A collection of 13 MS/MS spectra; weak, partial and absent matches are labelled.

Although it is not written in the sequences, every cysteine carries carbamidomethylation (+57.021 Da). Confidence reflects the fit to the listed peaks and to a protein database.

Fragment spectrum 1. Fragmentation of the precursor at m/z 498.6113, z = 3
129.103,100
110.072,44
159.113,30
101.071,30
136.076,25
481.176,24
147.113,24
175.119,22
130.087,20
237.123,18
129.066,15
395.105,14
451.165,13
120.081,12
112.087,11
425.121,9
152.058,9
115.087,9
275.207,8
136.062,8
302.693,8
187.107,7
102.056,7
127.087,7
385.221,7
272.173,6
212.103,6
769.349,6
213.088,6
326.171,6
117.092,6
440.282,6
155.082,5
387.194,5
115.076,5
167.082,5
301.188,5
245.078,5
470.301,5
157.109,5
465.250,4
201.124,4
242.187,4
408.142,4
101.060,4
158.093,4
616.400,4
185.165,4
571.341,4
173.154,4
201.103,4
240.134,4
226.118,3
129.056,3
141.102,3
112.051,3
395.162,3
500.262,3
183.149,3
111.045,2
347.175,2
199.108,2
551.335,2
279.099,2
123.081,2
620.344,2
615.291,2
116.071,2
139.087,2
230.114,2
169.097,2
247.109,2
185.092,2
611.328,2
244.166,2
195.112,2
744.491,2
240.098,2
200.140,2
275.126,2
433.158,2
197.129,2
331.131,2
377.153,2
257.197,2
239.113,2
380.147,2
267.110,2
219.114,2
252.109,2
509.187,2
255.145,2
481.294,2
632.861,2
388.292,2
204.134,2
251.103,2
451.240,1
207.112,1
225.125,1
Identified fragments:
147.113 → y1
275.207 → y2
388.292 → y3
616.400 → y5
744.491 → y6
551.335 → y9++
632.861 → y10++
129.066 → b2
230.114 → b3
129.103 → y1-H2O
130.087 → y1-NH3
257.197 → y2-H2O
212.103 → b3-H2O
101.071 → a2
102.056 → imm(E)
136.076 → imm(Y)
Putative IDs:
- GATYDEIKEVIKK 99%

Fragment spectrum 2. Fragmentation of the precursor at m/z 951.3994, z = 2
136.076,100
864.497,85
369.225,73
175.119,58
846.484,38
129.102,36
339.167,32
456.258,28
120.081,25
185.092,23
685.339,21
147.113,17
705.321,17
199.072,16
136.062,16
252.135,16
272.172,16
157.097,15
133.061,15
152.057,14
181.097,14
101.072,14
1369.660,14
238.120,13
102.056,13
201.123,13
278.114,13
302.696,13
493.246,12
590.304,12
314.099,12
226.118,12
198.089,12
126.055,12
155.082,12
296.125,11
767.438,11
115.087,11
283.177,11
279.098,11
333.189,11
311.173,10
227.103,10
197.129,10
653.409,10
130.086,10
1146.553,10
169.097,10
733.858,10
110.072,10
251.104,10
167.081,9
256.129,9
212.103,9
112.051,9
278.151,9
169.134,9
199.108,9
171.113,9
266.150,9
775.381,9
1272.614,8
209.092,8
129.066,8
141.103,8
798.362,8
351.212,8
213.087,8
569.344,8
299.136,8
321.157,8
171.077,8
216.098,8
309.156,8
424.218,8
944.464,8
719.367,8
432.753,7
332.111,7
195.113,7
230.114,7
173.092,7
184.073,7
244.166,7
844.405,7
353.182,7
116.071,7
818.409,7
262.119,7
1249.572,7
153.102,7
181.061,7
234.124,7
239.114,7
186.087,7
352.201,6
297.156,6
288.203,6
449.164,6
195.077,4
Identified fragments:
175.119 → y1
272.172 → y2
369.225 → y3
456.258 → y4
569.344 → y5
767.438 → y7
864.497 → y8
432.753 → y8++
332.111 → b3
351.212 → y3-H2O
352.201 → y3-NH3
846.484 → y8-H2O
199.072 → b2-H2O
314.099 → b3-H2O
102.056 → a1
120.081 → imm(F)
136.076 → imm(Y)
Putative IDs:
- ESDYNFS(ph)DPPTLSPPR 95%

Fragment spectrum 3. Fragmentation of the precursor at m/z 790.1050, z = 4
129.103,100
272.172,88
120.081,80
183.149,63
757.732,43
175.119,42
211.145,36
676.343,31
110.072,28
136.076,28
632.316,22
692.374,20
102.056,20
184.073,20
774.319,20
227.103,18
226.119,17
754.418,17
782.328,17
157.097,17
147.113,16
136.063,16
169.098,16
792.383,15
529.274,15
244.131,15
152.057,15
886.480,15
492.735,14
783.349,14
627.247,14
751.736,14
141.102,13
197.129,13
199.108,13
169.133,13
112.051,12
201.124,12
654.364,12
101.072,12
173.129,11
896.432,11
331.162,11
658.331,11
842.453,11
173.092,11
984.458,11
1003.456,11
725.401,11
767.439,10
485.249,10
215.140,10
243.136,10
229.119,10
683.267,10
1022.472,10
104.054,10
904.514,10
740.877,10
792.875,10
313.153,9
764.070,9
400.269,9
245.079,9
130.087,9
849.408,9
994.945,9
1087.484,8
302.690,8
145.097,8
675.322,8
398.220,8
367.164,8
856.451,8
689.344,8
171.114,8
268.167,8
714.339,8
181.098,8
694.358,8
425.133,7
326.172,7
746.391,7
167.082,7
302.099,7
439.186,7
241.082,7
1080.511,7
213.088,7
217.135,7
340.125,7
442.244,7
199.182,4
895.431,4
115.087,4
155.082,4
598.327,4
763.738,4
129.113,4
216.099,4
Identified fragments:
175.119 → y1
272.172 → y2
627.247 → y5
774.319 → y6
984.458 → y8
492.735 → y8++
157.097 → b2
244.131 → b3
754.418 → b8
1003.456 → b19++
1087.484 → b21++
442.244 → y4-H3PO4
529.274 → y5-H3PO4
676.343 → y6-H3PO4
886.480 → y8-H3PO4
782.328 → y14-NH3++
226.119 → b3-H2O
994.945 → b19-NH3++
129.103 → a2
268.167 → internal PVA
313.153 → internal SDK-H2O
331.162 → internal SDK
102.056 → imm(E)
104.054 → imm(M)
110.072 → imm(H)
120.081 → imm(F)
129.113 → imm(R)
Putative IDs:
- GVSDKPVAPEEM(ox)SPHPDDTPAPLFSTS(ph)PR 80%
- GVSDKPVAPEEM(ox)SPHPDDTPAPLFST(ph)SPR 5%
The doubt is over which residue is modified.

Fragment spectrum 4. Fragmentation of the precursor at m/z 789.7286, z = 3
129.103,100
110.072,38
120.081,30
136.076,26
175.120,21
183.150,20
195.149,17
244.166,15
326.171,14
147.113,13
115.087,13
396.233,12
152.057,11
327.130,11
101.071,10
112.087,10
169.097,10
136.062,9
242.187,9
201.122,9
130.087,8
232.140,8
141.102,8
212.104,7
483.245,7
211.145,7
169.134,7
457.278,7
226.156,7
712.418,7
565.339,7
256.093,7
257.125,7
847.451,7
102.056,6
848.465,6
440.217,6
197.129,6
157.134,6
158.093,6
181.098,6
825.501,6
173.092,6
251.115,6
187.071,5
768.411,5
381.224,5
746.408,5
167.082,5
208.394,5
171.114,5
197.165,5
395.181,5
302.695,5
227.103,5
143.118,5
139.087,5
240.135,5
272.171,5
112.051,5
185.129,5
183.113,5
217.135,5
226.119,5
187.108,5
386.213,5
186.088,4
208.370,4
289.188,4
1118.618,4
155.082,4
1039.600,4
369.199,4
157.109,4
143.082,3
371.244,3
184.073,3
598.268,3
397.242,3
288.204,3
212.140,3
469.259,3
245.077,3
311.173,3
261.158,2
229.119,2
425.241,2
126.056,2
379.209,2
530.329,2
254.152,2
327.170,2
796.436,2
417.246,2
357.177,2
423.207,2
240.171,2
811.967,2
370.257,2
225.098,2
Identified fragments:
147.113 → y1
244.166 → y2
381.224 → y3
565.339 → y5
712.418 → y6
825.501 → y7
1039.600 → y9
251.115 → b2
379.209 → b3
129.103 → y1-H2O
130.087 → y1-NH3
226.156 → y2-H2O
102.056 → imm(E)
110.072 → imm(H)
120.081 → imm(F)
Putative IDs:
- (ac)-AHKS(ph)SAVADEPIDVLFALHPK 55%
- (ac)-AHKSS(ph)AVADEPIDVLFALHPK 35%
The doubt is over which residue is modified.

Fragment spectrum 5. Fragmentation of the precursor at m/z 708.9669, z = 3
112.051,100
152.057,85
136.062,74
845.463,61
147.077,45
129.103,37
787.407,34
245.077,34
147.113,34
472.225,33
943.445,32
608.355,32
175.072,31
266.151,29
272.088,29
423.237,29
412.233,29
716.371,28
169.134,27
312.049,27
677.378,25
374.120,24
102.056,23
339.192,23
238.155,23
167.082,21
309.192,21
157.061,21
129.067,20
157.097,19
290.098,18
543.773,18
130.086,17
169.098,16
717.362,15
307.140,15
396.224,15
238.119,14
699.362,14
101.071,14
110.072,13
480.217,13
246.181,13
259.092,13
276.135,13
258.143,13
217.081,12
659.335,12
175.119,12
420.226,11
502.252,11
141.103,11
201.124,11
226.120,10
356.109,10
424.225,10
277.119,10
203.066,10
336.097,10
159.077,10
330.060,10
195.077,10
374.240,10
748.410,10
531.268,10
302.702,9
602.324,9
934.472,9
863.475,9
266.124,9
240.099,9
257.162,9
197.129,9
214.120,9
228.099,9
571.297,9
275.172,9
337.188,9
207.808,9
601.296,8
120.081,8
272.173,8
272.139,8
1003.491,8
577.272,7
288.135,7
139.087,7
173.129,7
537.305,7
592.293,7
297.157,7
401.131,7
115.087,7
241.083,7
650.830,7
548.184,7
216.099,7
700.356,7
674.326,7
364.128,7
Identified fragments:
147.113 → y1
275.172 → y2
412.233 → y3
608.355 → y5
943.445 → y8
472.225 → y8++
175.072 → b2
290.098 → b3
548.184 → b5
129.103 → y1-H2O
130.086 → y1-NH3
257.162 → y2-H2O
258.143 → y2-NH3
677.378 → y6-H3PO4
339.192 → y6-H3PO4++
748.410 → y7-H3PO4
845.463 → y8-H3PO4
423.237 → y8-H3PO4++
157.061 → b2-H2O
272.088 → b3-H2O
401.131 → b4-H2O
147.077 → a2
336.097 → internal AS(ph)P
356.109 → internal DEE-H2O
364.128 → internal S(ph)PV
374.120 → internal DEE
101.071 → imm(Q)
102.056 → imm(E)
110.072 → imm(H)
Putative IDs:
- SSDEELSAS(ph)PVPAS(ph)PVHQK 85%
- SSDEELS(ph)ASPVPAS(ph)PVHQK 15%
The doubt is over which residue is modified.

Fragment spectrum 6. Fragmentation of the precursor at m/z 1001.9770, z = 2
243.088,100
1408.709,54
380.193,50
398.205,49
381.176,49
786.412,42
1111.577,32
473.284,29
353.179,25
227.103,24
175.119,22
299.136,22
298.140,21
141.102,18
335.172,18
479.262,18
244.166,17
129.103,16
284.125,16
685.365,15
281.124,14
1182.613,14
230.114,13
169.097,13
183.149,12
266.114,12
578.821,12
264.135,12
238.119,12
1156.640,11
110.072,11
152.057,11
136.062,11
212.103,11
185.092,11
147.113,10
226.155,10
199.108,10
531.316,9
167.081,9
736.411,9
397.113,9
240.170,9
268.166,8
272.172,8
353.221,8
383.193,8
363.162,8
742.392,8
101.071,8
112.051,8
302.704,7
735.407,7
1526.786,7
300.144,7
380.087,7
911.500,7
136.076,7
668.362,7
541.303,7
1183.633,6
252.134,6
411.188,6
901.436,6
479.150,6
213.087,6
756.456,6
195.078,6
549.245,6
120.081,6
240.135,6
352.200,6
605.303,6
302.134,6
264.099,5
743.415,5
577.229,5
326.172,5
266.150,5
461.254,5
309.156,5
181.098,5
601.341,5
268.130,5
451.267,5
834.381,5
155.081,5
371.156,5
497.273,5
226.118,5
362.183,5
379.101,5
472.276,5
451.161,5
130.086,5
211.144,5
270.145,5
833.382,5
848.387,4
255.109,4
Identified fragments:
175.119 → y1
473.284 → y4
685.365 → y6
786.412 → y7
901.436 → y8
1111.577 → y10
1182.613 → y11
1408.709 → y13
230.114 → b2
397.113 → b3
212.103 → b2-H2O
213.087 → b2-NH3
299.136 → b3-H3PO4
379.101 → b3-H2O
380.087 → b3-NH3
398.205 → b4-H3PO4
479.150 → b4-NH3
497.273 → b5-H3PO4
101.071 → a1
298.140 → internal PEA
326.172 → internal VPE
Putative IDs:
- QTS(ph)VVPEAPLDTPDNALR 99%

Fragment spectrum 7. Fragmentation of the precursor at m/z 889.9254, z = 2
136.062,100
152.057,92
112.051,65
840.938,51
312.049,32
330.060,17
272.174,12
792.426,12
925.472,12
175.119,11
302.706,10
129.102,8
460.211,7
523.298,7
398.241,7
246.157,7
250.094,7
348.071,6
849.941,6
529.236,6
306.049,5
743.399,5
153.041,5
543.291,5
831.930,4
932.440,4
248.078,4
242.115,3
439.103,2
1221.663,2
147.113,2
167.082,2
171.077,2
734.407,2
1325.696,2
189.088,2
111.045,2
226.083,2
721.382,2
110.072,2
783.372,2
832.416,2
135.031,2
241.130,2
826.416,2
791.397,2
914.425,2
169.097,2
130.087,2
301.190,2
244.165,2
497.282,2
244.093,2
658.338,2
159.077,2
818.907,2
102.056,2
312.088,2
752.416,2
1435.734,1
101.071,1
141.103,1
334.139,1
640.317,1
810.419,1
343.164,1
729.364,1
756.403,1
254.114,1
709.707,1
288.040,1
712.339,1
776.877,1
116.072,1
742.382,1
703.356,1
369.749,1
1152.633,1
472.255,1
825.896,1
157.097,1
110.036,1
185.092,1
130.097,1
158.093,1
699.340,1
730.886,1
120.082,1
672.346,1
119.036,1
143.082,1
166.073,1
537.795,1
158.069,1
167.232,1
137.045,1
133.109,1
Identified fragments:
175.119 → y1
246.157 → y2
472.255 → y4
543.291 → y5
729.364 → y7
925.472 → y9
1152.633 → y11
460.211 → b4
158.093 → y1-NH3
712.339 → y7-NH3
810.419 → y8-H2O
1221.663 → y12-H3PO4
241.130 → b2-NH3
529.236 → b5-H3PO4
756.403 → b7-H3PO4
1435.734 → b14-H3PO4
840.938 → p-H3PO4++
102.056 → imm(E)
Putative IDs:
- TRSDS(ph)KVPVGEAPEAR 98%

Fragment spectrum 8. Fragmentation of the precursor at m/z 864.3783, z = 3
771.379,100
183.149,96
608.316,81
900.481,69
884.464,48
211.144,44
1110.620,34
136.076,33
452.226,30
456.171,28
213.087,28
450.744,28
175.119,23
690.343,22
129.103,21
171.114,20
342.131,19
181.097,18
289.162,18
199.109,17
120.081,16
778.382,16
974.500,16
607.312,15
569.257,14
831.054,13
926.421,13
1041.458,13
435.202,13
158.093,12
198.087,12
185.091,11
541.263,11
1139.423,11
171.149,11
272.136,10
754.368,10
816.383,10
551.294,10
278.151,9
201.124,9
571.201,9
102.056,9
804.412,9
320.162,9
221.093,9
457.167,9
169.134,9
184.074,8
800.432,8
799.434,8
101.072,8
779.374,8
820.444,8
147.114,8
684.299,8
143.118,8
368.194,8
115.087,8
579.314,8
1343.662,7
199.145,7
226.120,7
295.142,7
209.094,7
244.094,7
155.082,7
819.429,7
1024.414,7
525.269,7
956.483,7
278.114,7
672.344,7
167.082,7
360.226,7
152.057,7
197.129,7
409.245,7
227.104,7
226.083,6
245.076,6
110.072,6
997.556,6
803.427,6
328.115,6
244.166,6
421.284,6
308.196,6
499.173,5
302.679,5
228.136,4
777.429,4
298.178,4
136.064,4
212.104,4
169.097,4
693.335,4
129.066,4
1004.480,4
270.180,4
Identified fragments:
175.119 → y1
289.162 → y3
452.226 → y4
551.294 → y5
608.316 → y6
771.379 → y7
884.464 → y8
997.556 → y9
129.066 → b2
1139.423 → b11
272.136 → y3-NH3
435.202 → y4-NH3
926.421 → b10-H3PO4
1041.458 → b11-H3PO4
101.072 → a2
158.093 → a3
278.114 → internal YGG
320.162 → internal YGV
328.115 → internal DPD
342.131 → internal PDE
456.171 → internal PDEN
569.257 → internal PDENL
102.056 → imm(E)
136.076 → imm(Y)
Putative IDs:
- AGGS(ph)DELSNIDPDENLLYGVYGGR 55%
- AGGSDELS(ph)NIDPDENLLYGVYGGR 45%
The doubt is over which residue is modified.

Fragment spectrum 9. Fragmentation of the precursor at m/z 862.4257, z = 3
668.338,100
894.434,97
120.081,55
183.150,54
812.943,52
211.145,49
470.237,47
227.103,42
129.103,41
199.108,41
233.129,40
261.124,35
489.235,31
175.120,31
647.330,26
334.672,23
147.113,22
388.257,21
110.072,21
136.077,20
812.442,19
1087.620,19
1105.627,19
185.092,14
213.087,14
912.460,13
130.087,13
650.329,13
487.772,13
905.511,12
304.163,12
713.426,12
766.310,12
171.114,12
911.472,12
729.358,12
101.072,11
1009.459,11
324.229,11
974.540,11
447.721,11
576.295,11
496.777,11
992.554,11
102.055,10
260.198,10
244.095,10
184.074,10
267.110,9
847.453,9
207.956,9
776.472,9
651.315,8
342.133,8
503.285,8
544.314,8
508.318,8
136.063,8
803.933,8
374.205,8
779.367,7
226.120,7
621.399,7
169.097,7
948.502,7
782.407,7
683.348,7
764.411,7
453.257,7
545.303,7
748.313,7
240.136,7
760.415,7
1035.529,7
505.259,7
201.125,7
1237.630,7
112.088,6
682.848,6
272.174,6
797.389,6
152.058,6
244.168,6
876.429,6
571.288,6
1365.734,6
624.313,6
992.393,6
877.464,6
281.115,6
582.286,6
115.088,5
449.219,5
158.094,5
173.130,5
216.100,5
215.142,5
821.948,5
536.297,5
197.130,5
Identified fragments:
175.120 → y1
304.163 → y2
766.310 → y6
992.393 → y8
211.145 → b2
324.229 → b3
776.472 → b7
905.511 → b8
453.257 → b8++
992.554 → b9
496.777 → b9++
1105.627 → b10
1365.734 → b12
158.094 → y1-NH3
470.237 → y4-H3PO4
571.288 → y5-H3PO4
668.338 → y6-H3PO4
748.313 → y6-H2O
334.672 → y6-H3PO4++
797.389 → y7-H3PO4
894.434 → y8-H3PO4
447.721 → y8-H3PO4++
1009.459 → y9-H3PO4
508.318 → b5-H2O
621.399 → b6-H2O
974.540 → b9-H2O
487.772 → b9-H2O++
1087.620 → b10-H2O
544.314 → b10-H2O++
183.150 → a2
171.114 → internal PT-CO
173.130 → internal SL-CO
185.092 → internal DP-CO
199.108 → internal PT
201.125 → internal SL
213.087 → internal DP
227.103 → internal PE
233.129 → internal PY-CO
261.124 → internal PY
267.110 → internal HE
342.133 → internal DPE
489.235 → internal PYID
102.055 → imm(E)
110.072 → imm(H)
112.088 → imm(R-NH3)
136.077 → imm(Y)
Putative IDs:
- PLITTIHESLPYIDPEPTPS(ph)ER 90%
- PLITTIHESLPYIDPEPT(ph)PSER 5%
The doubt is over which residue is modified.

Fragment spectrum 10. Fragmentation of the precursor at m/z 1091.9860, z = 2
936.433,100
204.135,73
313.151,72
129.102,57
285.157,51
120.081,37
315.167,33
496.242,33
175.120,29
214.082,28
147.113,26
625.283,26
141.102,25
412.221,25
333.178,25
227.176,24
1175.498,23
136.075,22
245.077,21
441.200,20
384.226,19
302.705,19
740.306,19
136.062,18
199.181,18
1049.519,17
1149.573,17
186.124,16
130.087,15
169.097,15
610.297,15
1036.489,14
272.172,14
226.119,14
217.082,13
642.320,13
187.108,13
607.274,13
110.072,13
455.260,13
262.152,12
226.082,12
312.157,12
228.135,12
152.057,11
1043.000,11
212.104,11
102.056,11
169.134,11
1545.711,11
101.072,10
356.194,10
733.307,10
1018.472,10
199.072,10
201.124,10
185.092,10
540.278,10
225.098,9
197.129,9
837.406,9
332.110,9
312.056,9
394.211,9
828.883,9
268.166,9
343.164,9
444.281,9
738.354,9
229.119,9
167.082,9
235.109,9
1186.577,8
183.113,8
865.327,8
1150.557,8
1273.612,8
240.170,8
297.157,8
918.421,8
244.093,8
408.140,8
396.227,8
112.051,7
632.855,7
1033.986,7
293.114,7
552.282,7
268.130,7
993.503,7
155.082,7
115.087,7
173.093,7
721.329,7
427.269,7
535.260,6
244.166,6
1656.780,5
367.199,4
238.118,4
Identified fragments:
147.113 → y1
204.135 → y2
333.178 → y3
496.242 → y4
625.283 → y5
740.306 → y6
936.433 → y8
1049.519 → y9
1186.577 → y10
1273.612 → y11
1545.711 → y14
312.056 → b3
129.102 → y1-H2O
130.087 → y1-NH3
186.124 → y2-H2O
187.108 → y2-NH3
315.167 → y3-H2O
607.274 → y5-H2O
918.421 → y8-H2O
828.883 → y15-NH3++
214.082 → b3-H3PO4
313.151 → b4-H3PO4
412.221 → b5-H3PO4
540.278 → b6-H3PO4
1036.489 → b11-H3PO4
1149.573 → b12-H3PO4
1043.000 → p-H3PO4++
169.134 → internal PV-CO
197.129 → internal PV
217.082 → internal DE-CO
225.098 → internal SH
228.135 → internal VQ
245.077 → internal DE
285.157 → internal VQG
293.114 → internal EY
312.157 → internal PVD
384.226 → internal VVQG
408.140 → internal DEY
441.200 → internal PVDE
733.307 → internal PVDEYE
101.072 → imm(Q)
102.056 → imm(E)
110.072 → imm(H)
136.075 → imm(Y)
Putative IDs:
- SGS(ph)VVQGNTSHLPVDEYEGK 70%
- S(ph)GSVVQGNTSHLPVDEYEGK 25%
The doubt is over which residue is modified.

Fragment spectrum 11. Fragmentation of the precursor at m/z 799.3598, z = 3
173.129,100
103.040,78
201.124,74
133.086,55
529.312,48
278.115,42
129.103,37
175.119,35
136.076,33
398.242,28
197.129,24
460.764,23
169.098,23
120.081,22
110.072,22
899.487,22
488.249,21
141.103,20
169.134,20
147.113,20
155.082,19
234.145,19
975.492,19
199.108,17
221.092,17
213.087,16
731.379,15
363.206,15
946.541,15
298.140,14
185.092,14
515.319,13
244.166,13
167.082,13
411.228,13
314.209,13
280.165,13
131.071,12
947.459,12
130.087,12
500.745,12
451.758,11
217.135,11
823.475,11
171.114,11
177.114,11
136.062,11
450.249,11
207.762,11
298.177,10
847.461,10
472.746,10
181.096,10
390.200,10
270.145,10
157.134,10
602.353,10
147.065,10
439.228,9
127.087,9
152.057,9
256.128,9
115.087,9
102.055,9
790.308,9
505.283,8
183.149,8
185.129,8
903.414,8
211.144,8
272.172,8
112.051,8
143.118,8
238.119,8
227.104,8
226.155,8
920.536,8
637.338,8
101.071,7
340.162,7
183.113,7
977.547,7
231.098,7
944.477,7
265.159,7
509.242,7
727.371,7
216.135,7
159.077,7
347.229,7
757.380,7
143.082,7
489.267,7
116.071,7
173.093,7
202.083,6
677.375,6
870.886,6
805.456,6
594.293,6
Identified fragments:
147.113 → y1
390.200 → y3
489.267 → y4
602.353 → y5
899.487 → y8
450.249 → y8++
129.103 → y1-H2O
130.087 → y1-NH3
102.055 → imm(E)
Putative IDs:
- GDSS(ph)AGSRPDSATEVPAELVNEK 40%
- GDS(ph)SAGSRPDSATEVPAELVNEK 15%
- GDSSAGSRPDS(ph)ATEVPAELVNEK 15%
- GDSSAGS(ph)RPDSATEVPAELVNEK 10%
The doubt is over which residue is modified.

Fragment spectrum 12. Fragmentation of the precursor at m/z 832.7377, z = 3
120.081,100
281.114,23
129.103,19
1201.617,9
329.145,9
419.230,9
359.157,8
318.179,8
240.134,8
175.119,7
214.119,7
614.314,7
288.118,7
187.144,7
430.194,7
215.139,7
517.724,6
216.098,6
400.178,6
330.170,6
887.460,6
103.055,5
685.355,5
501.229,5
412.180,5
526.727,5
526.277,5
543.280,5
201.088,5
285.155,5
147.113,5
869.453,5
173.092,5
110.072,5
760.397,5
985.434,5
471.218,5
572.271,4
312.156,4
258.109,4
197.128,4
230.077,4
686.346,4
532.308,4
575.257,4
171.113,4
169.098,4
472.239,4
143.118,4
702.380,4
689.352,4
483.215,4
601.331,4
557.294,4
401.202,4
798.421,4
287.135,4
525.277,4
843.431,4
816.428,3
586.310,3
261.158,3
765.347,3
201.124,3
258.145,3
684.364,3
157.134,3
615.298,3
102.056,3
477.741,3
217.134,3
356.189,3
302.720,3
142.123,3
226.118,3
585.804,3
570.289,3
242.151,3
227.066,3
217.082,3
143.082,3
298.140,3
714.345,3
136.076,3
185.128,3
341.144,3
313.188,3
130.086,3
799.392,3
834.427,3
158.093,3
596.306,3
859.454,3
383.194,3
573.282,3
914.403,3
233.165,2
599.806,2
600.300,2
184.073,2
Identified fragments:
147.113 → y1
261.158 → y2
318.179 → y3
419.230 → y4
532.308 → y5
914.403 → y8
985.434 → y9
215.139 → b2
330.170 → b3
401.202 → b4
472.239 → b5
543.280 → b6
614.314 → b7
685.355 → b8
129.103 → y1-H2O
130.086 → y1-NH3
258.145 → y5-NH3++
601.331 → y6-H3PO4
702.380 → y7-H3PO4
816.428 → y8-H3PO4
887.460 → y9-H3PO4
197.128 → b2-H2O
312.156 → b3-H2O
383.194 → b4-H2O
525.277 → b6-H2O
596.306 → b7-H2O
187.144 → a2
214.119 → internal AAA
242.151 → internal AAV
258.109 → internal DAA
285.155 → internal AVN
287.135 → internal TNA
288.118 → internal TDA
313.188 → internal AAAV
329.145 → internal VND
359.157 → internal TDAA
430.194 → internal NDVT
Putative IDs:
- ITDAAAAAVNDVTNALANTS(ph)LTGNK 80%
- ITDAAAAAVNDVTNALANT(ph)SLTGNK 15%
The doubt is over which residue is modified.

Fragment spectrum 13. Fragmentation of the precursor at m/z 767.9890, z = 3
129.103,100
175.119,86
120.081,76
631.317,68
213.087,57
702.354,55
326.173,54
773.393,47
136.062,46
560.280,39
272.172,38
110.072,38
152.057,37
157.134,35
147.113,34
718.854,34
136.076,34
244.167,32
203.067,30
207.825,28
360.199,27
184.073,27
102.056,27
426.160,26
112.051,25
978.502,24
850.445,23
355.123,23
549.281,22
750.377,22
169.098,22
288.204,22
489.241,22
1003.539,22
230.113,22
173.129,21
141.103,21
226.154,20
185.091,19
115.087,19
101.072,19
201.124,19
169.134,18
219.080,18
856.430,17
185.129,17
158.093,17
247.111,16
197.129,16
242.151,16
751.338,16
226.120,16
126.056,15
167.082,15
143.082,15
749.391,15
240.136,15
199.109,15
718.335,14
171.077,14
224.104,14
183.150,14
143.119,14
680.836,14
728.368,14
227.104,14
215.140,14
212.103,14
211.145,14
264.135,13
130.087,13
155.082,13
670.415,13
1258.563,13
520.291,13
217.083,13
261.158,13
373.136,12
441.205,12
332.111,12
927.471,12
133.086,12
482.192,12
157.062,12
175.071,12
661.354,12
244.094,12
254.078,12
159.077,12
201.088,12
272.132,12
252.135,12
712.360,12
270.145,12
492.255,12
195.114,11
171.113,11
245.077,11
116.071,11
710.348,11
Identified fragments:
175.119 → y1
360.199 → y3
489.241 → y4
560.280 → y5
631.317 → y6
702.354 → y7
773.393 → y8
203.067 → b2
158.093 → y1-NH3
272.132 → y2-NH3
856.430 → y9-CH4SO
927.471 → y10-CH4SO
373.136 → b4-H2O
175.071 → a2
102.056 → imm(E)
Putative IDs:
- DSSTAPDLIS(ph)DEAM(ox)AAAAEANR 30%
- DSST(ph)APDLISDEAM(ox)AAAAEANR 30%
- DSS(ph)TAPDLISDEAM(ox)AAAAEANR 25%
The doubt is over which residue is modified.

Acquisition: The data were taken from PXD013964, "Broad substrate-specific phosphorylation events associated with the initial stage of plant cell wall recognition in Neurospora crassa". Source organism: Neurospora crassa. Cleavage enzyme: trypsin. Acquired on Q Exactive.